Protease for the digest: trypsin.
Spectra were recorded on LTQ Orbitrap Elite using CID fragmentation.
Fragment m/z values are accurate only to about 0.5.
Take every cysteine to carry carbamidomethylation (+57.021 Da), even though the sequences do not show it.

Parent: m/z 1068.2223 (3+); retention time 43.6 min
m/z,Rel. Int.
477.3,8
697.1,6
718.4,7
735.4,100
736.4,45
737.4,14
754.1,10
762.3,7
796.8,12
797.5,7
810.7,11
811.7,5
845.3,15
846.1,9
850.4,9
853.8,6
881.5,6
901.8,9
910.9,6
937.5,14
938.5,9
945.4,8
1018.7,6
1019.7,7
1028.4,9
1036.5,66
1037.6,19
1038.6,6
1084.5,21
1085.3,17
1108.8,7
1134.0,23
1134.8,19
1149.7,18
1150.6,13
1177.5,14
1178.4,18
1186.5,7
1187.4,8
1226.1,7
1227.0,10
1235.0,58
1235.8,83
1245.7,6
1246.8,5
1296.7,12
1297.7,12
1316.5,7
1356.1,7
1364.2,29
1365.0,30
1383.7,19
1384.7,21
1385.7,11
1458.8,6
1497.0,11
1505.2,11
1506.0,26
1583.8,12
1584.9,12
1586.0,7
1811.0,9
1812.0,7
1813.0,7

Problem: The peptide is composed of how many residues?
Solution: Number of residues: 29.

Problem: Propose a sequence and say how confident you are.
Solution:
1. PPPNAPPPLINHFGGISISFIVSDPWYNR | confident, 99%

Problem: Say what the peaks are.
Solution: b5 = 477.3, b13++ = 697.1, y5-NH3 = 718.4, y5 = 735.4, y5 13C = 736.4, b15++ = 754.1, b16++ = 810.7, y6 = 850.4, b9 = 881.5, b18-H2O++ = 901.8, y7 = 937.5, y7 13C = 938.5, y8 = 1036.5, y8 13C = 1037.6, b21++ = 1084.5, b11 = 1108.8, b22++ = 1134.0, y9 = 1149.7, y9 13C = 1150.6, b23++ = 1177.5, b24++ = 1235.0, b12 = 1245.7, b12 13C = 1246.8, y10 = 1296.7, y10 13C = 1297.7, y24++ = 1364.2, y11 = 1383.7, y27++ = 1505.2, b28-H2O++ = 1506.0, y13 = 1583.8, y13 13C = 1584.9, y16 = 1811.0, y16 13C = 1812.0

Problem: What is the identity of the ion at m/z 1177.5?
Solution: The peak at m/z 1177.5 is assigned to b23++, which represents the first 23 residues (PPPNAPPPLINHFGGISISFIVS), charge 2+.

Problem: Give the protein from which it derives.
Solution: Lipoprotein (MXAN_2710, Q1D8U6, Myxococcus xanthus), residues 410 to 438.